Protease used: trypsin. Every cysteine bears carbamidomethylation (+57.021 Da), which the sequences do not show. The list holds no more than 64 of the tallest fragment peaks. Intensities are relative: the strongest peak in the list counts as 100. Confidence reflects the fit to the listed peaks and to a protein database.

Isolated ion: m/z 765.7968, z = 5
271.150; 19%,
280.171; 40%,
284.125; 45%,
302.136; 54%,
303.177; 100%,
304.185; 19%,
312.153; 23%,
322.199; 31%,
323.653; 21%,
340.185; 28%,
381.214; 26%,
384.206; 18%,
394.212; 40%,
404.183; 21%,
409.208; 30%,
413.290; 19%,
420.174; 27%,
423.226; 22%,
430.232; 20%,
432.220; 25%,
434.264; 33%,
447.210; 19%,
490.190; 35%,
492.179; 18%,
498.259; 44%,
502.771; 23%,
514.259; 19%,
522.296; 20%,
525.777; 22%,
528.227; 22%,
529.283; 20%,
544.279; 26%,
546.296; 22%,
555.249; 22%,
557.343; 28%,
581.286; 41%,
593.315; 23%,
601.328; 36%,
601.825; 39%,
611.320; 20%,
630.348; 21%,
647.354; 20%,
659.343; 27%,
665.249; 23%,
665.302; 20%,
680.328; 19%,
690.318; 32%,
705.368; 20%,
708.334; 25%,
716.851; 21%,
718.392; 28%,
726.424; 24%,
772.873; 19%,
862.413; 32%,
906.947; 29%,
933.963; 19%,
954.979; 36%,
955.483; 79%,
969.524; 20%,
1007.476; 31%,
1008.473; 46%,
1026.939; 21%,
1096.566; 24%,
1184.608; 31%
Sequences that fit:
- KTAEDYLGEPVTEAVITVPAYFNDAQRQATKDAGR (60%)
Observed mass: 3823.948 Da
Assigned peaks: 303.18 y3, 955.48 y17++ 13C, 302.14 internal TAE, 284.13 internal GEP, 498.26 internal PVTEA, 601.83 y11++ 13C, 601.33 y11++, 954.98 y17++, 690.32 b6-H2O, 862.41 y15-NH3++, 1007.48 b9, 1184.61 y11-NH3, 718.39 y7, 708.33 b13-H2O++, 546.30 y5, 528.23 b5-NH3, 647.35 y6, 430.23 b4, 529.28 y5-NH3